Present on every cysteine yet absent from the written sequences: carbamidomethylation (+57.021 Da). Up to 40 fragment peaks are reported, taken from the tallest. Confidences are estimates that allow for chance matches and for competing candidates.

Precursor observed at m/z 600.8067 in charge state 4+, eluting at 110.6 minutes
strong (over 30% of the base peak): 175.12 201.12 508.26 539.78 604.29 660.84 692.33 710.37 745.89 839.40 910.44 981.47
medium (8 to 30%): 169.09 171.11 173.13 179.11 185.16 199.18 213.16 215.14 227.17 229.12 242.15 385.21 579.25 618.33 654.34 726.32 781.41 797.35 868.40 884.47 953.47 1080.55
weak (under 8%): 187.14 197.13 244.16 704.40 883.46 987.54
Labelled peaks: y1 175.12, y8(2+) 539.78, y9(2+) 604.29, y10(2+) 660.84, y11(2+) 710.37, y12(2+) 745.89, y13(2+) 781.41, b2 201.12, b6 692.33, b7 839.40, b8 910.44, b9 981.47, b10 1080.55, a2 173.13, a9 953.47, int. AV 171.11, int. VL-CO 185.16, int. VL 213.16, int. AAV 242.15
Hits:
- ISRGYDFAAVLEWFAERVDR: 0.90
Modifications: none
Formula: C110H162N30O31
Theoretical neutral mass: 2399.2022 Da
Precursor error: -1.9 ppm
Share of listed intensity explained: 71%
Order not shown by the fragments: I1-S2, R3-D6, W13-D19

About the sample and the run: This sample is of Homo sapiens origin. Protein digestion was performed with trypsin. Which fragmentation method? HCD.